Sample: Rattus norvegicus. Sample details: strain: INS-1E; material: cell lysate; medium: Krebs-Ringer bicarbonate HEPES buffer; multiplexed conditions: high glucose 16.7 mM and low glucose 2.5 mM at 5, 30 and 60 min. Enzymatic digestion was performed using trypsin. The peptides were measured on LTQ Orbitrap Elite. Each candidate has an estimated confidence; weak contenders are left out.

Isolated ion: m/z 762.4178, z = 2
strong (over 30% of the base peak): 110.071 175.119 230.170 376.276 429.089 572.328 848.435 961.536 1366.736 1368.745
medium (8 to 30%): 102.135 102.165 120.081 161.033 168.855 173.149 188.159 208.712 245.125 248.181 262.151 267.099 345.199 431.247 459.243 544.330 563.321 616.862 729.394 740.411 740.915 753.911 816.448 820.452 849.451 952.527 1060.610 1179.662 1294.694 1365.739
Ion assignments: 120.08 (imm F), 175.12 (y1), 230.17 (intact tag), 245.13 (y2-NH3), 262.15 (y2), 345.20 (b1), 431.25 (a2), 459.24 (b2), 544.33 (a3), 563.32 (y5), 572.33 (b3), 753.91 (parent-NH3²⁺), 848.44 (b5), 952.53 (y8), 961.54 (b6), 1060.61 (b7), 1179.66 (y10)
What it could be:
1. [TMT6plex]-DNLFEIVTTSR (confidence 99%)
Mods: a TMT 6/10/11-plex tag on the N-terminus; Monoisotopic mass: 1522.8194 Da; Explained intensity: 51%; Bond coverage: 8 of 10; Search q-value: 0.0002; Precursor neutral mass: 1522.821 Da; Order not fixed by the main ion series: F4-E5